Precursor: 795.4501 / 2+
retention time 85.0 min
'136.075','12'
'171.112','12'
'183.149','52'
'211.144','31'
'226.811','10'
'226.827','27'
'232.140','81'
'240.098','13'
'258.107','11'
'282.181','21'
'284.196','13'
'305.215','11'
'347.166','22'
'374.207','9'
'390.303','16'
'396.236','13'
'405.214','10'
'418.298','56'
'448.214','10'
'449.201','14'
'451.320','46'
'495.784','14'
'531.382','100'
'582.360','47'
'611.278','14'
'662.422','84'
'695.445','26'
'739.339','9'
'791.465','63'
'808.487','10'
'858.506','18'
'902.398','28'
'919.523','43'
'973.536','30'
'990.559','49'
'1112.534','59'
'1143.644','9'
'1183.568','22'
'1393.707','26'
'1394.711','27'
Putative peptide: VALYGIDYLMK[TMTpro] (secure, 99%)
PTMs: a TMTpro tag on K11
Theoretical neutral mass: 1588.8859 Da
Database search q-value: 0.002
Neutral mass: 1588.886 Da
Interpreted peaks:
m/z 136.075: immonium Y
m/z 171.112: b2
m/z 284.196: b3
m/z 305.215: intact tag
m/z 451.320: y1
m/z 582.360: y2
m/z 695.445: y3
m/z 858.506: y4
m/z 973.536: y5
m/z 1143.644: y7

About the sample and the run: The peptides result from digestion with trypsin. Spectra were acquired on Orbitrap Fusion Lumos.